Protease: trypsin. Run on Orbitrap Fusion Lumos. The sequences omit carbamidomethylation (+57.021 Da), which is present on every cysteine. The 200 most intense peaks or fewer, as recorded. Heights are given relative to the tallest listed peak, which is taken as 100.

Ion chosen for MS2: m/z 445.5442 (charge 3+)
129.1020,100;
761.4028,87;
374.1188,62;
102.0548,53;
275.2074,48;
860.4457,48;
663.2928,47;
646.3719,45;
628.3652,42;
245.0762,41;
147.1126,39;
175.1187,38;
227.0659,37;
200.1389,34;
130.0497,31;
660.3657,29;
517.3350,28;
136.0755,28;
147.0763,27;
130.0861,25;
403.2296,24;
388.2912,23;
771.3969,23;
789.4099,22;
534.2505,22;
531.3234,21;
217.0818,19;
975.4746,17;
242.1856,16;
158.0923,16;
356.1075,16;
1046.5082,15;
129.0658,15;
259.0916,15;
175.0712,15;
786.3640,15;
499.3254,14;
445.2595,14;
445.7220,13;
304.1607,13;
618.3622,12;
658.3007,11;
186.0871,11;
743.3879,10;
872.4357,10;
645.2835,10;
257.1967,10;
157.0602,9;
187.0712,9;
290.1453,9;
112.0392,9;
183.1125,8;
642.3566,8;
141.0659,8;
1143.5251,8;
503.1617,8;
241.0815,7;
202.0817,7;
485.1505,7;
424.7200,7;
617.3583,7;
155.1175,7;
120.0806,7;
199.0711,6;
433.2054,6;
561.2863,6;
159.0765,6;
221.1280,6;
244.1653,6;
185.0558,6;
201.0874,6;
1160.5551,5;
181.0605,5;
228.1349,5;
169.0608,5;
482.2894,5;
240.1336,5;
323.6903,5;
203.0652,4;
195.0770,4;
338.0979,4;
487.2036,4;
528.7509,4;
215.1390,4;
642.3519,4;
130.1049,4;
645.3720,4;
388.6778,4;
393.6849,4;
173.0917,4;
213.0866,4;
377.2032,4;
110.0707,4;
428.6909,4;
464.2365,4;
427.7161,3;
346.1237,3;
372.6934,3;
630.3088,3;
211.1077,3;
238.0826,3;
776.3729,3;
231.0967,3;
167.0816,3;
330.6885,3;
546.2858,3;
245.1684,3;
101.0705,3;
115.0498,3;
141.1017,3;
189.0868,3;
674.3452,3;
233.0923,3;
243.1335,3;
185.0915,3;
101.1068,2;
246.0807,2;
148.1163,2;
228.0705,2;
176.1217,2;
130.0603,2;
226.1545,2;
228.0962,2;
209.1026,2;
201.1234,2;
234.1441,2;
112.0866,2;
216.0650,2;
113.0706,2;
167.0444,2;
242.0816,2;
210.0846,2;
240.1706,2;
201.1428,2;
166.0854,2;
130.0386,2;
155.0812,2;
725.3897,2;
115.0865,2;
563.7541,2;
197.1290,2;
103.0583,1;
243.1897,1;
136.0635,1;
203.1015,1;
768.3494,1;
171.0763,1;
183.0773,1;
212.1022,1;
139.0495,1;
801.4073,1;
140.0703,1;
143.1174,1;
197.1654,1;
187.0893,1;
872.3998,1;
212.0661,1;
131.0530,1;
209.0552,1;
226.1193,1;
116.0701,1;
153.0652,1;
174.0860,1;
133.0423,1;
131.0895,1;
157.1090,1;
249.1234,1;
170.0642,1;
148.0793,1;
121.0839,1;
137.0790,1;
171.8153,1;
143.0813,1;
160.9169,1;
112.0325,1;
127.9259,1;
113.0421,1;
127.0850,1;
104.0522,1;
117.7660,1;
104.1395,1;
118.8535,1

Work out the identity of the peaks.
175.12 y(1), 290.15 y(2), 403.23 y(3), 531.32 y(4), 660.37 y(5), 330.69 y(5)²⁺, 789.41 y(6), 860.45 y(7), 975.47 y(8), 1046.51 y(9), 1160.56 y(10), 175.07 b(2), 157.11 y(1)-H2O, 158.09 y(1)-NH3, 642.36 y(5)-H2O, 771.40 y(6)-H2O, 1143.53 y(10)-NH3, 157.06 b(2)-H2O, 147.08 a(2), 101.11 immonium K, 102.05 immonium E, 112.09 immonium R-NH3, 103.06 immonium E iso1, 148.08 a(2) iso1, 176.12 y(1) iso1

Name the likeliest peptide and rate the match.
SSNADAEEKLDR
Assignment confidence: 99%
Next best: -

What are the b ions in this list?
b2.